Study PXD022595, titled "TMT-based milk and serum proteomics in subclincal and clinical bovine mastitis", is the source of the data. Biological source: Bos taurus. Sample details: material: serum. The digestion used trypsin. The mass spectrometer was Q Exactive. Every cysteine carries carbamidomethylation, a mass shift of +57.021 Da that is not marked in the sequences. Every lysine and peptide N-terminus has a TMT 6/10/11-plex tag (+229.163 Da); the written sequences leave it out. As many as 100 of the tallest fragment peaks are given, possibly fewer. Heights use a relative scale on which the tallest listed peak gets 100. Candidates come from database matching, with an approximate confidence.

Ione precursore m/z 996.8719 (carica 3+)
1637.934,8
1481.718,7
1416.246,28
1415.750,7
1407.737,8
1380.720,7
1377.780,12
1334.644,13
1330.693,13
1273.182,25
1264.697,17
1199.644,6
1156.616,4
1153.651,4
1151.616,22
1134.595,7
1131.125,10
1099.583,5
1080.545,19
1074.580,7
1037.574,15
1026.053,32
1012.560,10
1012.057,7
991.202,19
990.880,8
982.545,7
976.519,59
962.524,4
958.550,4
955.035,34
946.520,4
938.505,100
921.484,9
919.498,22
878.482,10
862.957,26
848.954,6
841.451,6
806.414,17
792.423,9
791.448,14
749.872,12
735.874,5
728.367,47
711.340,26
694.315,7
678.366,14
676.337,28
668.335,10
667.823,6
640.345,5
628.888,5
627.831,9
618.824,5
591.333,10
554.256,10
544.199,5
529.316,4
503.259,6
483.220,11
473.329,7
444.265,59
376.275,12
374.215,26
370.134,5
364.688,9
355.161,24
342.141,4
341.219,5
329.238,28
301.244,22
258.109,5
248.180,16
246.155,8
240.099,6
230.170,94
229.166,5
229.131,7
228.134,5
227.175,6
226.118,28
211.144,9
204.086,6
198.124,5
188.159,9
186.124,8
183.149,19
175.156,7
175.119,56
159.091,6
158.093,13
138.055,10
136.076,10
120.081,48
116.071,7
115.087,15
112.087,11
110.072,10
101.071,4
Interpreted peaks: 938.505: y_8, 230.170: tag ion, 976.519: b_15^2+, 444.265: b_2, 175.119: y_1, 120.081: immonium F, 728.367: y_6, 955.035: y_16^2+, 1026.053: b_16^2+, 226.118: PQ internal, 676.337: b_10^2+, 329.238: b_1, 374.215: y_3, 862.957: b_13^2+, 711.340: y_6-NH3, 1273.182: y_22^2+, 355.161: PQE internal, 1151.616: y_10, 919.498: b_14^2+, 301.244: a_1, 991.202: parent-NH3^3+, 183.149: PI-CO internal, 1080.545: b_8, 1264.697: y_11, 806.414: b_12^2+, 1037.574: y_9, 791.448: b_5, 678.366: b_4, 1330.693: y_23^2+, 1334.644: b_10-NH3, 158.093: y_1-NH3, 1377.780: y_12, 749.872: b_11^2+, 112.087: immonium R-NH3, 483.220: PQEQ internal, 878.482: b_6, 1131.125: b_18^2+, 591.333: b_3, 554.256: PQEQA internal, 364.688: y_6^2+, 921.484: y_8-NH3, 211.144: PI internal, 1637.934: y_14, 246.155: y_2, 1407.737: b_23^2+, 1134.595: y_10-NH3, 1481.718: b_11-NH3, 1074.580: b_17^2+, 229.131: y_2-NH3, 1199.644: y_21^2+, 503.259: y_4, 240.099: QE-H2O internal, 841.451: y_7, 227.175: IL internal, 667.823: b_10-NH3^2+, 228.134: LN internal, 258.109: QE internal, 198.124: PQ-CO internal, 341.219: LLN internal, 618.824: b_9^2+, 1099.583: y_19^2+, 101.071: immonium Q, 946.520: y_16-NH3^2+
Possible peptides:
1. VDFSLSSDRDFILLNVPIPQEQAR, probability 0.99
Chemical formula: C131[13C]4H215N34[15N]O41
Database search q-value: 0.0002
Protein: Complement component 4A (C4A, A0AAA9S3H4)
Location: 72-95
Organism: Bos taurus
Observed mass: 2987.594 Da
Order not shown by the fragments: S7-D8, P19-Q20